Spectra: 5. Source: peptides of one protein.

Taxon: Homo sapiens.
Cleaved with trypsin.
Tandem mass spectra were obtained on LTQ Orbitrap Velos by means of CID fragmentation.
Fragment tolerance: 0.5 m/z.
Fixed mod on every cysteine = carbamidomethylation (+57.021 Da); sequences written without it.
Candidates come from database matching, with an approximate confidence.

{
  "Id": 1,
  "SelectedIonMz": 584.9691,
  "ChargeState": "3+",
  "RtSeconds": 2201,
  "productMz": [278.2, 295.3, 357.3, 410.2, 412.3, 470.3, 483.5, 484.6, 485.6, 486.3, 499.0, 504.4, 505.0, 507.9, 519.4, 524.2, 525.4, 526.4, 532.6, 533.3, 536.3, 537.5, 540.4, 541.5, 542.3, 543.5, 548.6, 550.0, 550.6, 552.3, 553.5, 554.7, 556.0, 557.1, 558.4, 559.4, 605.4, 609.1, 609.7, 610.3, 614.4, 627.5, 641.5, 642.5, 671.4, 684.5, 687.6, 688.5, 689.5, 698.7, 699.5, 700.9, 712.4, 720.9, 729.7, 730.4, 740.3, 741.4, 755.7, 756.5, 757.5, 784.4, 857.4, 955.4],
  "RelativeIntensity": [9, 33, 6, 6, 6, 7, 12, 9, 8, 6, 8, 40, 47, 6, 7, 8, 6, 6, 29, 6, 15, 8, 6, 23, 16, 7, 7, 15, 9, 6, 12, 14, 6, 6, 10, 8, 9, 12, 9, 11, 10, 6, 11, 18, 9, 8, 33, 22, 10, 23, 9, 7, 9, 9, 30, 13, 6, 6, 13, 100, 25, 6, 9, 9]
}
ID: LQHFQELGEEK[+4.0251]DNR[+6.0201]
Confidence: high
Matched peaks:
278.2 y2-NH3
295.3 y2
410.2 y3
505.0 y12(3+)
526.4 b4
550.6 y9(2+)
614.4 y10(2+)
671.4 y5
687.6 y11(2+)
720.9 b12-H2O(2+)
756.5 y12(2+)
857.4 y7

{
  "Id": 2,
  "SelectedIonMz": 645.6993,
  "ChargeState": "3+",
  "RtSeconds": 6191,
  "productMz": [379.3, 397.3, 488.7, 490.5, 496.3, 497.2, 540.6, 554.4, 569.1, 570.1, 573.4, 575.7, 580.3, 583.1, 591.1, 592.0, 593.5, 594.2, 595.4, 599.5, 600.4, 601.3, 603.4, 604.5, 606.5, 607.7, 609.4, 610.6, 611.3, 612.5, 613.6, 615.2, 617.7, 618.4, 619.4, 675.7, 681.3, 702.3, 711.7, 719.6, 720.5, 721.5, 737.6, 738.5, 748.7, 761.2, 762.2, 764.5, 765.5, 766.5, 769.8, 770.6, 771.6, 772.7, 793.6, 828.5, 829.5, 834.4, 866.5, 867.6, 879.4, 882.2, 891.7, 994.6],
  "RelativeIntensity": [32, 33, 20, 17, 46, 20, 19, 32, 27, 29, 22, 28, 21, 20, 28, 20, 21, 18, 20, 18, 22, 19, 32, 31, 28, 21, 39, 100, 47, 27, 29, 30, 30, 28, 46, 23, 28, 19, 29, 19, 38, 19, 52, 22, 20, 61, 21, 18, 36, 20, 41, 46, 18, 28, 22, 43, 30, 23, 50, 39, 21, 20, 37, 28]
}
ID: SLK[+8.0142]ENTFLQEQLVELK[+8.0142]
Confidence: high
Matched peaks:
397.3 y3
496.3 y4
497.2 y4 13C
554.4 y9(2+)
580.3 b5
609.4 y5
681.3 b6
720.5 b12(2+)
737.6 y6
738.5 y6 13C
769.8 b13(2+)
828.5 b7
829.5 b7 13C
834.4 b14(2+)
866.5 y7
994.6 y8

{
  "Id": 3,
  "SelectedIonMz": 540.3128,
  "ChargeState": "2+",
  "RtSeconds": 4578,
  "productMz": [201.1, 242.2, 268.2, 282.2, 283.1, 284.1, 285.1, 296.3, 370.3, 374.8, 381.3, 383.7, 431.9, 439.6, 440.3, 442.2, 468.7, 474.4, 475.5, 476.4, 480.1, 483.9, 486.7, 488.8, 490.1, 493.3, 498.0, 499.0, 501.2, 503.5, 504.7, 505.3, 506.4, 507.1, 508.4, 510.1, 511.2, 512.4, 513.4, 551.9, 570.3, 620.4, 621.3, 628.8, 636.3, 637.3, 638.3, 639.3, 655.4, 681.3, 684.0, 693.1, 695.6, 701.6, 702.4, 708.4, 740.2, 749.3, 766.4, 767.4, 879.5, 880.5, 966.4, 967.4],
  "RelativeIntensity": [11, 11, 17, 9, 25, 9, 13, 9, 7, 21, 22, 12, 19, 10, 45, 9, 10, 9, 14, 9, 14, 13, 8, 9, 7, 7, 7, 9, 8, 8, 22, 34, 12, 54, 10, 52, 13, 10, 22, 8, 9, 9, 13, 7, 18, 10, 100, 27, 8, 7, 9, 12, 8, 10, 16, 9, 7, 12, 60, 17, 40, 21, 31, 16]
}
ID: ISLQQELSR[+6.0201]
Confidence: high
Matched peaks:
201.1 b2
268.2 y2
296.3 b3-H2O
381.3 y3
383.7 y6(2+)
440.3 y7(2+)
442.2 b4
483.9 y8(2+)
493.3 y4-NH3
510.1 y4
511.2 y4 13C
570.3 b5
621.3 y5-NH3
638.3 y5
639.3 y5 13C
681.3 b6-H2O
749.3 y6-NH3
766.4 y6
767.4 y6 13C
879.5 y7
880.5 y7 13C
966.4 y8
967.4 y8 13C

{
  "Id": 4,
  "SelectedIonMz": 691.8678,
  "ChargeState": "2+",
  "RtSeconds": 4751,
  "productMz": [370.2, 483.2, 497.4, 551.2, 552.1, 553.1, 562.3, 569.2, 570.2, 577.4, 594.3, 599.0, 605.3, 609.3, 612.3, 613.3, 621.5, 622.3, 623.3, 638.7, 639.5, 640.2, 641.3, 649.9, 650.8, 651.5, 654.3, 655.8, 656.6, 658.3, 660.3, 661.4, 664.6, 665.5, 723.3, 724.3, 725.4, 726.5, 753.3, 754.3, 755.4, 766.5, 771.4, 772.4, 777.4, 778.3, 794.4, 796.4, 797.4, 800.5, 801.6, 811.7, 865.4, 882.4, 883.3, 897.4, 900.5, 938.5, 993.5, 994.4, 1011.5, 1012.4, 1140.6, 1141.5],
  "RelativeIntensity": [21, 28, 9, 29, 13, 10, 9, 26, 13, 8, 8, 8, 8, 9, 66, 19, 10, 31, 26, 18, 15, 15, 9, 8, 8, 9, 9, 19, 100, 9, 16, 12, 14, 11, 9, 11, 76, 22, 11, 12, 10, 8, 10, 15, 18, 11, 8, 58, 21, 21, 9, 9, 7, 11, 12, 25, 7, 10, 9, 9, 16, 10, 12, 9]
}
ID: ELENTALELSQK[+8.0142]
Confidence: high
Matched peaks:
370.2 y3
483.2 y4
569.2 b5-H2O
594.3 y5-H2O
612.3 y5
613.3 y5 13C
658.3 b6
725.4 y6
726.5 y6 13C
753.3 b7-H2O
754.3 b7-NH3
771.4 b7
796.4 y7
797.4 y7 13C
882.4 b8-H2O
883.3 b8-NH3
897.4 y8
900.5 b8
993.5 y9-H2O
994.4 y9-NH3
1011.5 y9
1012.4 y9 13C
1140.6 y10
1141.5 y10 13C

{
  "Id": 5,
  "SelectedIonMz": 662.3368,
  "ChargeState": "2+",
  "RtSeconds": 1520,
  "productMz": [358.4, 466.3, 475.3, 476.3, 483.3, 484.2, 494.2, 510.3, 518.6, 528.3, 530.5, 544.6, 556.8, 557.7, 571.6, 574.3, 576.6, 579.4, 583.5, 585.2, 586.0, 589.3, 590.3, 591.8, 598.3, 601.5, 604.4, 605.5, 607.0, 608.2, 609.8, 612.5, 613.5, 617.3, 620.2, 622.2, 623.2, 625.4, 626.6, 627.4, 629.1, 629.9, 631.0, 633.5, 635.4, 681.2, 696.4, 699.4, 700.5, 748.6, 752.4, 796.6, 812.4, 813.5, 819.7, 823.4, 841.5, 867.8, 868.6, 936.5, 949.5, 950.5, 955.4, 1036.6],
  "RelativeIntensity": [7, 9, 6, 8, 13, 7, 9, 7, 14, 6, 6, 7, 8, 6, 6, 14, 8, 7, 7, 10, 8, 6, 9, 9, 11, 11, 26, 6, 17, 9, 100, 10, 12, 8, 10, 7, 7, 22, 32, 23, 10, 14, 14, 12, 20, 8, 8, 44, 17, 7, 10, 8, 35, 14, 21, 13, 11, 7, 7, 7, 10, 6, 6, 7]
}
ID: GTESHLSELNTK[+8.0142]
Confidence: high
Matched peaks:
466.3 y4-NH3 or y8-H2O(2+)
475.3 y8(2+)
483.3 y4
494.2 b5-H2O
625.4 b6
699.4 y6
700.5 y6 13C
812.4 y7
813.5 y7 13C
823.4 b8-H2O
841.5 b8
936.5 b9-H2O
949.5 y8
950.5 y8 13C
1036.6 y9

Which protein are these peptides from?
Golgin subfamily A member 4 (GOLGA4, Q13439).